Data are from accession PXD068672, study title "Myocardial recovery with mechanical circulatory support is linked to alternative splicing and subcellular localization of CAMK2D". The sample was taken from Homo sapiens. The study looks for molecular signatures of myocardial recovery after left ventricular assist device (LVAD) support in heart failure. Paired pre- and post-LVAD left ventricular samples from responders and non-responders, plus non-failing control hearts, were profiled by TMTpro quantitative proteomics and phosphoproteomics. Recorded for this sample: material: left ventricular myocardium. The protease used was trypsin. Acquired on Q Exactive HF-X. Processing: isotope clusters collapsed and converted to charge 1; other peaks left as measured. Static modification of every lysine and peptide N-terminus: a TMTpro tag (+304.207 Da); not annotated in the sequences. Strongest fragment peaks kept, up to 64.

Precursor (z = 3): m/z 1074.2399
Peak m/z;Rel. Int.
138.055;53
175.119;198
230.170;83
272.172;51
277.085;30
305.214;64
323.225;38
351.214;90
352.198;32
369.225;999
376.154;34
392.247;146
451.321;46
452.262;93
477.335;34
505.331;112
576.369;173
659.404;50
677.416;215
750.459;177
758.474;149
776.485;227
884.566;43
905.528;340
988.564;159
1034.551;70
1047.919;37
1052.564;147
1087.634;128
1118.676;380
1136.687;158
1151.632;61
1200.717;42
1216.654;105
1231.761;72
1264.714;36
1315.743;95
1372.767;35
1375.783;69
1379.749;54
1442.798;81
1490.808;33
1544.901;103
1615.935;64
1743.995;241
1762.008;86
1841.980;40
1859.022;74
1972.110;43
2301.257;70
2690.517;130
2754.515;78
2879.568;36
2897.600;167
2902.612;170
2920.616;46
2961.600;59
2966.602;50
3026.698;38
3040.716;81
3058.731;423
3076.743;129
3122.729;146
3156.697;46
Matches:
  SIATVEM(+15.99)VIDGAAGQQLPHKT(+79.97)PPR: 99%
Chemical formula: C125[13C]14H233N34[15N]4O44PS
Precursor error: +0.2 ppm
Matched intensity: 68%
Order not shown by the fragments: G11-L17, P18-T21
Explained peaks:
- 369.225: y3+
- 1118.676: y7-H3PO4+
- 905.528: b6+
- 1743.995: y14-H3PO4+
- 776.485: b5+
- 677.416: b4+
- 175.119: y1+
- 576.369: b3+
- 988.564: b7-CH4SO+
- 758.474: b5-H2O+
- 1052.564: b7+
- 392.247: b1+
- 1087.634: b8-CH4SO+
- 505.331: b2+
- 1216.654: y7+
- 1544.901: y11-H3PO4+
- 1315.743: b10-CH4SO+
- 452.262: y4-H3PO4+
- 351.214: y3-H2O+
- 2754.515: b21-H3PO4+
- 1859.022: y15-H3PO4+
- 1231.761: y8-H3PO4+
- 1034.551: b7-H2O+
- 305.214: cleaved tag
- 1615.935: y12-H3PO4+
- 1151.632: b8+
- 1379.749: b10+
- 272.172: y2+
- 659.404: b4-H2O+
- 1972.110: y16-H3PO4+
- 884.566: y5-H3PO4+
- 1200.717: b9-CH4SO+
- 1841.980: y14+
- 1264.714: b9+
- 1372.767: b11-CH4SO+
- 376.154: internal VEM(+15.99)
- 477.335: a2+
- 352.198: y3-NH3+
- 277.085: internal EM(+15.99)